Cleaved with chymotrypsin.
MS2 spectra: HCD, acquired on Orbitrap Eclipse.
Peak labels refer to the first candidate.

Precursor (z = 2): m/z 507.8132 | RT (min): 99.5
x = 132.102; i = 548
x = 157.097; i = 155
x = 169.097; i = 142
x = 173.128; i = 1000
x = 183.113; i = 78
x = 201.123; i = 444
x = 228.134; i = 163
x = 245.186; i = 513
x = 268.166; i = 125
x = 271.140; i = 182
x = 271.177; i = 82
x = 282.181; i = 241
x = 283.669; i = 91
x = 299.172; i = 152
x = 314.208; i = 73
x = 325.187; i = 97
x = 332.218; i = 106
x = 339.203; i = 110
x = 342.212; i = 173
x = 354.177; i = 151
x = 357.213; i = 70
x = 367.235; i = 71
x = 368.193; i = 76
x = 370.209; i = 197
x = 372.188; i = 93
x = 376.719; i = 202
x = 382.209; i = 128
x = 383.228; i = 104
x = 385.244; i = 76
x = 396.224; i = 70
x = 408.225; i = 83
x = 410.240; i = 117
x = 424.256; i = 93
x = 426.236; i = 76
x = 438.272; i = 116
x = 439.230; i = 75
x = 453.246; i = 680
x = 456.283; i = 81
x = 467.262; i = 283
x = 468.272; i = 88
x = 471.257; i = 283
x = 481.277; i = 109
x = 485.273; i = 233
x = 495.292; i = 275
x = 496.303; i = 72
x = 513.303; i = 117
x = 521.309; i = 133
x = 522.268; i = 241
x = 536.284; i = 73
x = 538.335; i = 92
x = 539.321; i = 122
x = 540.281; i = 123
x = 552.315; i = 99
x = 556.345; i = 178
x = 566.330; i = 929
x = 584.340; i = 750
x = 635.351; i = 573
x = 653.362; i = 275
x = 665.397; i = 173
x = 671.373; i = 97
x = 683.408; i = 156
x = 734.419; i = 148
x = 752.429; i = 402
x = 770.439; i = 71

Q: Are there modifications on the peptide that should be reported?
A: No modification to report.

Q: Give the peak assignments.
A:
* 132.10 = y1
* 157.10 = b2
* 173.13 = SL-CO internal
* 183.11 = SL-H2O internal
* 201.12 = SL internal
* 228.13 = b3
* 245.19 = y2
* 271.14 = GAAA internal
* 271.18 = a4
* 299.17 = b4
* 314.21 = y3-H2O
* 332.22 = y3
* 342.21 = a5
* 357.21 = AATL internal
* 370.21 = b5
* 385.24 = ATLV internal
* 453.25 = b6-H2O
* 471.26 = b6
* 556.35 = a7
* 566.33 = b7-H2O
* 584.34 = b7
* 665.40 = b8-H2O
* 683.41 = b8
* 752.43 = b9-H2O
* 770.44 = b9

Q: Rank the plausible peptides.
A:
1. VGAAATLVSLL [99%]